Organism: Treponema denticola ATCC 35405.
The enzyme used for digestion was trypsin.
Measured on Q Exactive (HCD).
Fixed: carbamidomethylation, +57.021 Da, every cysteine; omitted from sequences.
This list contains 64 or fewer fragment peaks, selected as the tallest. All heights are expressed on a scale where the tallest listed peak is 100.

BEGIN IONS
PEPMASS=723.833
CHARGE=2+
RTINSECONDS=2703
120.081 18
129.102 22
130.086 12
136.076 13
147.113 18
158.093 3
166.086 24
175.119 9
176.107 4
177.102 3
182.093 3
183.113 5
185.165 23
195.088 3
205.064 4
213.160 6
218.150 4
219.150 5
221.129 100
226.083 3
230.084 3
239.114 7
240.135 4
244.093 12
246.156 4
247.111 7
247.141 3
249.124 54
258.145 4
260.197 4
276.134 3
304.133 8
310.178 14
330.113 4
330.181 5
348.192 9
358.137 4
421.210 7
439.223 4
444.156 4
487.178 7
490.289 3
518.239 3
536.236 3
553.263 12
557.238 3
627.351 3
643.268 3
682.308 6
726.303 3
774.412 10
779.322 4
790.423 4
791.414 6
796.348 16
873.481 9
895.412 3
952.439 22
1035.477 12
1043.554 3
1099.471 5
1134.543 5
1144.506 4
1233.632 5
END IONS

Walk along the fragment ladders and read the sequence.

Precursor (2+) at m/z 723.833: neutral mass 1445.651 Da.

y series from the C-terminal end, starting value H2O + H+ (19.018):
y1 147.113: +128.095 = K
y2 310.178: +163.065 = Y
y3 439.223: +129.045 = E
y4 553.263: +114.040 = N
y5 682.308: +129.045 = E
y6 796.348: +114.040 = N
y7 895.412: +99.064 = V
y8 952.439: +57.027 = G
y9 1099.471: +147.032 = M(+15.99)
From the last y ion to the whole peptide (MH+): 347.19 = a stretch of undetermined residues

b-ion ladder, read starting at the N-terminus, from a single proton (1.007):
b2 249.124: +248.117 = a gap, perhaps F + T
b3 348.192: +99.068 = V

From these steps alone: <248.117>VM[+15.9949]GVNENEYK.

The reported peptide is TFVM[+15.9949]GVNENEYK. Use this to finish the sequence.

248.117: TF, 248.116 by calculation
Calculated mass 1445.650 Da; observed 1445.651 Da.

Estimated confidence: 99%
Identified fragments: imm F (120.08), y1-H2O (129.10), y1-NH3 (130.09), imm Y (136.08), y1 (147.11), M[+15.9949]G internal (205.06), a2 (221.13), NE-H2O internal (226.08), NE internal (244.09), VM[+15.9949] internal (247.11), b2 (249.12), VM[+15.9949]G internal (304.13), y2 (310.18), b3-H2O (330.18), b3 (348.19), NEN internal (358.14), y3-H2O (421.21), y3 (439.22), NENE internal (487.18), y4-NH3 (536.24), y4 (553.26), y5 (682.31), y6-NH3 (779.32), y6 (796.35), y7 (895.41), y8 (952.44), y9-CH4SO (1035.48), y9 (1099.47), y10-CH4SO (1134.54)